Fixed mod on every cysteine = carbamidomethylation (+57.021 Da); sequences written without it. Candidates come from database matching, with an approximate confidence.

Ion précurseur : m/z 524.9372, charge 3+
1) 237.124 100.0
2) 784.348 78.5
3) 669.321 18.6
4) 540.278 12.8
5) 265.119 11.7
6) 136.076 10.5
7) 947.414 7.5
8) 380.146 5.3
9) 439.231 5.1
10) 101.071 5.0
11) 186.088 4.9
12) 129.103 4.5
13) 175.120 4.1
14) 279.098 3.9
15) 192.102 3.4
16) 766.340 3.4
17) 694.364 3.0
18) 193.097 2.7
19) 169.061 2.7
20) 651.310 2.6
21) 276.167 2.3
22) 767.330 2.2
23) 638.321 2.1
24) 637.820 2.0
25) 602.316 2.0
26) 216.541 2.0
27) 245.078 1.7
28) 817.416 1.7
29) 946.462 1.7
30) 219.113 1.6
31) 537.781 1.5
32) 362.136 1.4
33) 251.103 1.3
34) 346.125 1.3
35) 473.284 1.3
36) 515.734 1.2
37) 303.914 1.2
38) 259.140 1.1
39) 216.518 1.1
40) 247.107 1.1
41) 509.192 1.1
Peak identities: 101.071 -> Q immonium, 169.061 -> b2-NH3, 175.120 -> y1, 186.088 -> b2, 473.284 -> y4, 537.781 -> y9++, 637.820 -> y11++, 638.321 -> y11++ isotope, 694.364 -> y12++, 817.416 -> y7, 946.462 -> y8
Sequence: GQLAEKESQEQGLR, probability 0.90
Mods: none
Calculated monoisotopic mass: 1571.7903 Da
Precursor error: -0.4 ppm
Intensity explained: 9%
Cleavages seen: 7 of 13
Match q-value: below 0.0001
Protein match: Huntingtin-interacting protein 1-related protein (Hip1r, Q9JKY5)
Protein positions: 600-613
Another precursor seems to contribute: TYDETYTR, 2+, precursor 524.73. Ions: 265.119 -> b2, 276.167 -> y2, 380.146 -> b3, 439.231 -> y3, 509.192 -> b4, 540.278 -> y4, 669.321 -> y5, 784.348 -> y6, 947.414 -> y7

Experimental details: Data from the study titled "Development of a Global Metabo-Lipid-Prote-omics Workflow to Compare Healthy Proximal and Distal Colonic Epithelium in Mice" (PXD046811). Sample origin: Mus musculus. Sample conditions: genotype: wild type; health: healthy. Proteins were cut into peptides with trypsin. Which instrument and fragmentation? Q Exactive HF-X and HCD.